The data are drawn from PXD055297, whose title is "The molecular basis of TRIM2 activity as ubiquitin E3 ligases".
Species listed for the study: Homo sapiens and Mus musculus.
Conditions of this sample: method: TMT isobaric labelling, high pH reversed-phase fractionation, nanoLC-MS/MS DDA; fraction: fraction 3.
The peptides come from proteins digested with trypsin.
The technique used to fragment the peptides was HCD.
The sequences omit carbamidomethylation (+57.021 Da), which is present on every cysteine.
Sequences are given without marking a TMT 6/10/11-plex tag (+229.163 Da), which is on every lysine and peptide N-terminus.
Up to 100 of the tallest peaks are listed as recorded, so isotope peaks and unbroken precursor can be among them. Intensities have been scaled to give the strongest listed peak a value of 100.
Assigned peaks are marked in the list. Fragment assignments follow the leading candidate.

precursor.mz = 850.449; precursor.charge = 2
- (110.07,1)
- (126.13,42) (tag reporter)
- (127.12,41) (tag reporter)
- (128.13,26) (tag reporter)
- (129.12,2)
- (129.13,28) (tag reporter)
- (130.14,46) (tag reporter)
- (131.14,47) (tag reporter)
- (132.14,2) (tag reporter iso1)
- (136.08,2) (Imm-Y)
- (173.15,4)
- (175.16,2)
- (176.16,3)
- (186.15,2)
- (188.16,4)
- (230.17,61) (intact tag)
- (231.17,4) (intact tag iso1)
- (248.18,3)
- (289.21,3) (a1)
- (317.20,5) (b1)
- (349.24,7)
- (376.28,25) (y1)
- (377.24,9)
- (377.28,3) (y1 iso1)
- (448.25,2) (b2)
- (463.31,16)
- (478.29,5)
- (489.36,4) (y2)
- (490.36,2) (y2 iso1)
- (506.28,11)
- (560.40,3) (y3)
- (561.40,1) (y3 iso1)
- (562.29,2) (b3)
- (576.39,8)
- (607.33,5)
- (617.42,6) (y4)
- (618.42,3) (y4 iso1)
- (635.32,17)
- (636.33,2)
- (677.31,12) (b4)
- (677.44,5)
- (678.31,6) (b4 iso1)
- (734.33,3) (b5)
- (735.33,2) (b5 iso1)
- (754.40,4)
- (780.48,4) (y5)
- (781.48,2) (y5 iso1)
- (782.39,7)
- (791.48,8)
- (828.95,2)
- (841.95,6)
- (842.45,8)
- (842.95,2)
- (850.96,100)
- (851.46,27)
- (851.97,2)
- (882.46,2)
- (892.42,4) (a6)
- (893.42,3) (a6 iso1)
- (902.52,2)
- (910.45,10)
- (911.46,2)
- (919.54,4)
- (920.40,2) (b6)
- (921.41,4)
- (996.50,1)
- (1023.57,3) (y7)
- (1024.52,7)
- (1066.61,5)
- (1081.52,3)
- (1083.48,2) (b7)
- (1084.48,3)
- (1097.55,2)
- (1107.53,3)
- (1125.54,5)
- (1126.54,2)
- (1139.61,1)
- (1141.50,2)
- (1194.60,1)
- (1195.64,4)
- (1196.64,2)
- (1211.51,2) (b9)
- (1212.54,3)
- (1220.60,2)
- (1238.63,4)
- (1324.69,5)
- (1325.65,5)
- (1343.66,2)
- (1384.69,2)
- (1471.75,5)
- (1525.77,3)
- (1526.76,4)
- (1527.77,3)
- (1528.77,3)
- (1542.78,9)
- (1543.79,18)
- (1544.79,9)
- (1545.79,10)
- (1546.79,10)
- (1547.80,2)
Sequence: SMNDGWYGALK, 0.99
Mods: only the fixed ones
Theoretical neutral mass: 1698.8805 Da
Explained intensity: 48%
Backbone bonds with an ion: 10 of 10
Precursor neutral mass: 1698.883 Da
Termini: one end was not made by the enzyme
Order taken from the database: none